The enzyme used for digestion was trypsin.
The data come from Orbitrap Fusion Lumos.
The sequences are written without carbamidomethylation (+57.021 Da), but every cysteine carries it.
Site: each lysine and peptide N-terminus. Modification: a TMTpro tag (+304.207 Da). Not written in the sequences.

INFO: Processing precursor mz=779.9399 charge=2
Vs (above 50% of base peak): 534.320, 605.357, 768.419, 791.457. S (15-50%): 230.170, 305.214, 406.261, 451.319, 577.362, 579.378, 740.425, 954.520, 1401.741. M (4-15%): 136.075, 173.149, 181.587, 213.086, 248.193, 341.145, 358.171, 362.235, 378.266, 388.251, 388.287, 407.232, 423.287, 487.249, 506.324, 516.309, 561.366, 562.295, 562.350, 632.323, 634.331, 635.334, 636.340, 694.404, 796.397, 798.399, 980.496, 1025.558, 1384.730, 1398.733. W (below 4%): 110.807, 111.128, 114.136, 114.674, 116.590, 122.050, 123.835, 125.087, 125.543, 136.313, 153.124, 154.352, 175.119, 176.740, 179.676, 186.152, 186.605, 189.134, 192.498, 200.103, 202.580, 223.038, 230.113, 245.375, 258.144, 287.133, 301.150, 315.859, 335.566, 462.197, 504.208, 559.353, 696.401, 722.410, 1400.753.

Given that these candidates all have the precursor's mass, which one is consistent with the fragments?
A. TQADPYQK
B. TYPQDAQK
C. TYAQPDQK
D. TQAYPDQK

TQAYPDQK, option D. The counts of b and y ions that match are 8 for A, 4 for B, 7 for C and 11 for D.

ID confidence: very strong, 99%
Peak annotations:
136.08	imm(Y)
200.10	QA internal
213.09	PD internal
305.21	whole tag
341.15	PDQ internal
378.27	a1
406.26	b1
451.32	y1
504.21	YPDQ internal
506.32	a2
516.31	b2-H2O
534.32	b2
561.37	y2-H2O
562.35	y2-NH3
577.36	a3
579.38	y2
605.36	b3
694.40	y3
740.43	a4
768.42	b4
791.46	y4
954.52	y5
980.50	b6
1025.56	y6